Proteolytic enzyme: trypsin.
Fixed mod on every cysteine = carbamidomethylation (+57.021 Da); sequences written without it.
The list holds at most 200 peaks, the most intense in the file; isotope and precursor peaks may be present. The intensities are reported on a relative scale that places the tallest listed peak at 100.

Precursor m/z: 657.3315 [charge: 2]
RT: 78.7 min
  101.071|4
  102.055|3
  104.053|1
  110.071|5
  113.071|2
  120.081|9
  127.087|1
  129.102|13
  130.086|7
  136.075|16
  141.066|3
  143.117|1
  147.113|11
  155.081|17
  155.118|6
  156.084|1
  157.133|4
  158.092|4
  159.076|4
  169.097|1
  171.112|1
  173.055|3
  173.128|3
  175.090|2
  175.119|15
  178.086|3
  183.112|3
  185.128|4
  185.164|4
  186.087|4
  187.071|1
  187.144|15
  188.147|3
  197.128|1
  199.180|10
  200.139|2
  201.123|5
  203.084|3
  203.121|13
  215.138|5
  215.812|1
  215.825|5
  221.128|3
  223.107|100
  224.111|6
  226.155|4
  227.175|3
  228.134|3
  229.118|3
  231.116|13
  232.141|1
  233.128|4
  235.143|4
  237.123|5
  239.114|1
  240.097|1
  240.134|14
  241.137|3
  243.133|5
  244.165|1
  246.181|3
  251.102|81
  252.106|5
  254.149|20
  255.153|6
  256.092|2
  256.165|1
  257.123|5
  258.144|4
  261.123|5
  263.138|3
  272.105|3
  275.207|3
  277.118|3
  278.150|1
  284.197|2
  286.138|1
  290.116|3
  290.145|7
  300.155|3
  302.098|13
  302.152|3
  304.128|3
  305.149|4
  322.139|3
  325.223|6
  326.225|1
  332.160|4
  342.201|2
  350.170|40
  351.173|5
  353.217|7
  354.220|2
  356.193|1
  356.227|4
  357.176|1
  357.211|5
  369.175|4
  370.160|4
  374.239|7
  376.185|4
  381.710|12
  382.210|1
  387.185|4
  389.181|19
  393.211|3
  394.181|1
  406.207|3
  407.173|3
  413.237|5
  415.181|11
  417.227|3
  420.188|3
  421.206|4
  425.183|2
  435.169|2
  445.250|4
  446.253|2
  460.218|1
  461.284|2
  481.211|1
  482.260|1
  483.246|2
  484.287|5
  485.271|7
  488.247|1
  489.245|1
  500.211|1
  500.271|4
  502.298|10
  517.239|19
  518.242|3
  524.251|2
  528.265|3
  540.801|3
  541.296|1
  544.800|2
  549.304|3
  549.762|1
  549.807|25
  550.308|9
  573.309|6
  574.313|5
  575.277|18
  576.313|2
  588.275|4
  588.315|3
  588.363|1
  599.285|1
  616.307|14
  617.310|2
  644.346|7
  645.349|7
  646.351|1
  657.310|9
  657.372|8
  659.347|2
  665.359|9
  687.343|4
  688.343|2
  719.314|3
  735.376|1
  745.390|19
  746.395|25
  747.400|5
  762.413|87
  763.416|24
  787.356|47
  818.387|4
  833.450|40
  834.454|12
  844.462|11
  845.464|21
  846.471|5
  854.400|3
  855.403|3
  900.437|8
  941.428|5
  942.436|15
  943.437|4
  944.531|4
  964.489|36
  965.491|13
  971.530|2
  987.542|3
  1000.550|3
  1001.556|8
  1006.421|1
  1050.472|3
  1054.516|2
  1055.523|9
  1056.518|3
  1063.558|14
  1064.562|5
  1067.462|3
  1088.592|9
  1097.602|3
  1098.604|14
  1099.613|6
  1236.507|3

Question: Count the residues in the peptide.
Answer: 11 amino acid residues.

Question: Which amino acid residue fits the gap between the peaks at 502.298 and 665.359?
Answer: Here the gap is 163.061, a match for tyrosine (Y) with its residue mass of 163.063.

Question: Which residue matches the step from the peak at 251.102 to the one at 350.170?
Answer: For a gap of 99.068, the match is valine (V), with residue mass 99.068.

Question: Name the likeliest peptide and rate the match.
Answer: SYVMAPYQQVK, probability 99%

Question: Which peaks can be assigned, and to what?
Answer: 101.071: imm(Q); 104.053: imm(M); 129.102: y1-H2O; 130.086: y1-NH3; 136.075: imm(Y); 147.113: y1; 169.097: internal AP; 175.090: internal MA-CO; 200.139: internal QV-CO; 203.084: internal MA; 203.121: internal VM-CO; 223.107: a2; 224.111: a2 M+1; 228.134: internal QV; 231.116: internal VM; 233.128: internal PY-CO; 235.143: internal YV-CO; 246.181: y2; 251.102: b2; 252.106: b2 M+1; 257.123: internal QQ; 261.123: internal PY; 263.138: internal YV; 302.152: internal VMA; 332.160: b3-H2O; 350.170: b3; 351.173: b3 M+1; 356.193: internal QQV; 356.227: y3-H2O; 357.211: y3-NH3; 374.239: y3; 381.710: y6^2; 382.210: y6^2 M+1; 389.181: internal PYQ; 394.181: internal YVM; 417.227: y7^2; 420.188: internal YQQ; 460.218: internal APYQ; 481.211: b4; 484.287: y4-H2O; 485.271: y4-NH3; 502.298: y4; 517.239: internal PYQQ; 518.242: internal PYQQ M+1; 616.307: internal PYQQV; 617.310: internal PYQQV M+1; 665.359: y5; 745.390: y6-NH3; 762.413: y6; 763.416: y6 M+1; 833.450: y7; 834.454: y7 M+1; 964.489: y8; 965.491: y8 M+1; 1050.472: b9-H2O; 1063.558: y9; 1064.562: y9 M+1

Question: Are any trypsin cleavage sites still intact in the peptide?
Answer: No missed sites.

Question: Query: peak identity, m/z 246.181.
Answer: m/z 246.181 corresponds to y2, i.e. the last 2 residues (VK), charge 1+.